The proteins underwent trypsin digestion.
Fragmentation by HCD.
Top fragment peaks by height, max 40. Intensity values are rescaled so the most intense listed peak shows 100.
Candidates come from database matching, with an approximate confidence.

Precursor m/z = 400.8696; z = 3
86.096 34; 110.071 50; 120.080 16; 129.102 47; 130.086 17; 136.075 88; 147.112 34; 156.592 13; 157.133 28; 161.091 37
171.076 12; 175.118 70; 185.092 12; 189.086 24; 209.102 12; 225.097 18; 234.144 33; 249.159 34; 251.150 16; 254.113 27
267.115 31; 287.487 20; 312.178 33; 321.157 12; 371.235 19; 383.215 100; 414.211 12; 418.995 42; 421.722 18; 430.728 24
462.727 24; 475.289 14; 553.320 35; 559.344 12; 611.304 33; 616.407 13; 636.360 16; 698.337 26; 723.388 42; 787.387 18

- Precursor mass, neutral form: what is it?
  1199.587 Da, which is the difference m/z − 1.00728 multiplied by 3.

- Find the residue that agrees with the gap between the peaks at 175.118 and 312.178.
  The spacing comes out at 137.060. That corresponds to histidine (H), residue mass 137.059.

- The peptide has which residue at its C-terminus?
  Arginine, symbol R.

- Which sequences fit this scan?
  * YLHSM(+15.99)GLAHR, 99%

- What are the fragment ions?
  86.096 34 L/I immonium; 110.071 50 H immonium; 120.080 16 unknown; 129.102 47 unknown; 130.086 17 unknown; 136.075 88 Y immonium; 147.112 34 unknown; 156.592 13 y2++; 157.133 28 unknown; 161.091 37 unknown
171.076 12 unknown; 175.118 70 y1; 185.092 12 unknown; 189.086 24 unknown; 209.102 12 int AH; 225.097 18 int HS; 234.144 33 unknown; 249.159 34 a2; 251.150 16 int LH; 254.113 27 unknown
267.115 31 unknown; 287.487 20 unknown; 312.178 33 y2; 321.157 12 unknown; 371.235 19 unknown; 383.215 100 y3; 414.211 12 b3; 418.995 42 unknown; 421.722 18 unknown; 430.728 24 y8-CH4SO++
462.727 24 y8++; 475.289 14 unknown; 553.320 35 y5; 559.344 12 unknown; 611.304 33 unknown; 616.407 13 unknown; 636.360 16 y6-CH4SO; 698.337 26 unknown; 723.388 42 y7-CH4SO; 787.387 18 y7

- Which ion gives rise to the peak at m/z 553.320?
  m/z 553.320: y5, the last 5 residues (GLAHR), charge 1+.

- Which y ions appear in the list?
  y1, y2, y3, y5, y7 and y8.

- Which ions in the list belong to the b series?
  b3.

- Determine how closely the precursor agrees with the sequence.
  The theoretical m/z is 400.8696, which gives an error of 0.0 ppm.